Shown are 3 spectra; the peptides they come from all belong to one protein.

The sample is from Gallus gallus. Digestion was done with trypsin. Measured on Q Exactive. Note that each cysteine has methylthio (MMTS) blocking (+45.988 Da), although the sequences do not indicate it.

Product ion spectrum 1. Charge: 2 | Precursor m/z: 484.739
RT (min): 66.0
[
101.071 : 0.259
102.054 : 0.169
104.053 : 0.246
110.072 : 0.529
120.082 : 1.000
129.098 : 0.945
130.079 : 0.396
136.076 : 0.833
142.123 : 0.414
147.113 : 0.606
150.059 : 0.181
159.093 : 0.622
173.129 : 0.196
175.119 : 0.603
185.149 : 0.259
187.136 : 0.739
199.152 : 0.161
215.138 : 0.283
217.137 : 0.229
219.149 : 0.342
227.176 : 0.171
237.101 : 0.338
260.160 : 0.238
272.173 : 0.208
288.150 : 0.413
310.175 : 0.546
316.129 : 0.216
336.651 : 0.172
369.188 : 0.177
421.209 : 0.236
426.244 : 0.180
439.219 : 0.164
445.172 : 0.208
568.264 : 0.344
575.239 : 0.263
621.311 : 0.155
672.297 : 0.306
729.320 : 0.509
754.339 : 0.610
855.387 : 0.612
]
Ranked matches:
#1 ITWEEYK (99%)
Peak annotations:
y1 147.113
y2 310.175
y3 439.219
y4 568.264
y5 754.339
y6 855.387
b2 215.138
y3-H2O 421.209
internal WEE 445.172
imm(E) 102.054
imm(Y) 136.076
imm(W) 159.093

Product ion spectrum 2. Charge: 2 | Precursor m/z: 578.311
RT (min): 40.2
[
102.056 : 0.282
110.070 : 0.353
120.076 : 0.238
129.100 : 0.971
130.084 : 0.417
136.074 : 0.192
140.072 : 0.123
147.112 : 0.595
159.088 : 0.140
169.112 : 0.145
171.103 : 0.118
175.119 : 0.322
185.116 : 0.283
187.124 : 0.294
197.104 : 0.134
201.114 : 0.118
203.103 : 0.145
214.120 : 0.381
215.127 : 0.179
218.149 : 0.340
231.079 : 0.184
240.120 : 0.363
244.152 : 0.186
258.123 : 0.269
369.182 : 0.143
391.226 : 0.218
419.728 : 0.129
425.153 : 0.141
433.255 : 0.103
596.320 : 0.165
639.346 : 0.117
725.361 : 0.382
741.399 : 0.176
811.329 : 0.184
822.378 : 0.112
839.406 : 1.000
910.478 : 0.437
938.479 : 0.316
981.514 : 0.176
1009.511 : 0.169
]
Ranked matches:
#1 RYIYENVAK (99%)
Peak annotations:
y1 147.112
y2 218.149
b3 433.255
b4 596.320
b5 725.361
b6 839.406
b7 938.479
b8 1009.511
y8-H2O 981.514
b6-NH3 822.378
a7 910.478
imm(E) 102.056
imm(Y) 136.074

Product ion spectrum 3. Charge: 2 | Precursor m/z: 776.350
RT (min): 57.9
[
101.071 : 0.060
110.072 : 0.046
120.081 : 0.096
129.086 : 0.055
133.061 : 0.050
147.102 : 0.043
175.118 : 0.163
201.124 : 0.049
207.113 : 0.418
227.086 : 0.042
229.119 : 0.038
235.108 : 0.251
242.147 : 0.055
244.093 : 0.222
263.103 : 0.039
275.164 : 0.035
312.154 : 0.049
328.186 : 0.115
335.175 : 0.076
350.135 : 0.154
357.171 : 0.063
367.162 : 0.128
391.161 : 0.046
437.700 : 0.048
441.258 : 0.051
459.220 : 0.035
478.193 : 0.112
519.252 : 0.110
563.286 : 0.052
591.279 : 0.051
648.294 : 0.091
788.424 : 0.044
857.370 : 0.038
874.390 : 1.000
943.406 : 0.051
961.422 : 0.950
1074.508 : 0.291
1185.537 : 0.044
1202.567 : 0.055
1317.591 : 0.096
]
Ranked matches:
#1 SFDQLSPEESQER (99%)
Peak annotations:
y1 175.118
y4 519.252
y5 648.294
y7 874.390
y7 2+ 437.700
y8 961.422
y9 1074.508
y10 1202.567
y11 1317.591
b2 235.108
b3 350.135
b4 478.193
b5 591.279
y7-NH3 857.370
y8-H2O 943.406
y10-NH3 1185.537
a2 207.113
a5 563.286
internal LS 201.124
internal DQ 244.093
internal FD 263.103
internal FDQ 391.161
imm(Q) 101.071
imm(F) 120.081

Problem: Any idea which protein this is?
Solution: Reticulocalbin 1 (RCN1, E1BXF4).

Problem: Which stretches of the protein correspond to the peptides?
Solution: SFDQLSPEESQER (65-77), RYIYENVAK (108-116), ITWEEYK (129-135).

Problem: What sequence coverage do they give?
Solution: Covered: 29 of 325 residues = 9%.